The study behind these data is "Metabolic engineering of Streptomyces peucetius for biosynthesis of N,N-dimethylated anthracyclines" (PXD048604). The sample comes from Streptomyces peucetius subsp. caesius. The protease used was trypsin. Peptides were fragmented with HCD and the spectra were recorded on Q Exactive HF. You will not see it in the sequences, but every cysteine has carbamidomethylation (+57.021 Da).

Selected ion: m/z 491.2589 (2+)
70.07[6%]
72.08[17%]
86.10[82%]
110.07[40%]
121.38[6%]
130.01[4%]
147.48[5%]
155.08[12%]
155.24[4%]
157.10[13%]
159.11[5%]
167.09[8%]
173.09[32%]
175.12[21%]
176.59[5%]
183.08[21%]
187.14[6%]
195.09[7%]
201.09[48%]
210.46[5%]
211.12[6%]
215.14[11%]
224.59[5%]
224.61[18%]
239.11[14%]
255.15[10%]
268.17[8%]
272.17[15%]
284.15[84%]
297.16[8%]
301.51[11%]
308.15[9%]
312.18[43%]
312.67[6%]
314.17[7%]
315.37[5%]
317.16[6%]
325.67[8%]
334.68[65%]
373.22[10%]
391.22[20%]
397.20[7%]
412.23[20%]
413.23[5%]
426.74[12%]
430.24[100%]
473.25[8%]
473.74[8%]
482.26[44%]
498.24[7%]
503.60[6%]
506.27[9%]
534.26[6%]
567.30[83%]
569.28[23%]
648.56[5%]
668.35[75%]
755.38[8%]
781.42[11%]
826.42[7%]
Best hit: EAITHGTPR (high)
Mods: none; Formula: C41H68N14O14; Calculated monoisotopic mass: 980.5039 Da; Matched intensity: 74%; Bond coverage: 8 of 8; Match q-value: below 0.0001; Precursor neutral mass: 980.503 Da
Explained peaks: y1 = 175.12, y2 = 272.17, y3 = 373.22, y4 = 430.24, y5 = 567.30, y5^2 = 284.15, y6 = 668.35, y6^2 = 334.68, y7^2 = 391.22, y8^2 = 426.74, b2 = 201.09, b3 = 314.17, y2-17 = 255.15, y4-18 = 412.23, y6-18^2 = 325.67, b2-18 = 183.08, b5-18 = 534.26, a2 = 173.09, precursor-18^2 = 482.26, internal HG-28 = 167.09, internal IT-28 = 187.14, internal HG = 195.09, internal TH-28 = 211.12, internal IT = 215.14, internal TH = 239.11, imm(P) = 70.07, imm(L/I) = 86.10, imm(H) = 110.07